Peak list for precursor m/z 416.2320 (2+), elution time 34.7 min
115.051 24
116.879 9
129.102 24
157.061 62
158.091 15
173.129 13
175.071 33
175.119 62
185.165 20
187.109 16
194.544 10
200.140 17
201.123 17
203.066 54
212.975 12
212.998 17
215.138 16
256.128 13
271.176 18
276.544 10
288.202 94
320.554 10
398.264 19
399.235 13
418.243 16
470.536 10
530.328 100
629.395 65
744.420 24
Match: SDVIEIR (leaning); else SDVLEIR (doubtful)
Neutral mass: 830.449 Da
Assigned peaks under the best match:
175.119  y1+
288.202  y2+
530.328  y4+
629.395  y5+
744.420  y6+
203.066  b2+
158.091  y1-NH3+
271.176  y2-NH3+
399.235  y3-H2O+
175.071  a2+

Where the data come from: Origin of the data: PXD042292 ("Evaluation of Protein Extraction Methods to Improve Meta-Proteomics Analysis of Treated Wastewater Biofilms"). Digestion protease: trypsin. The mass spectrometer was Q Exactive HF.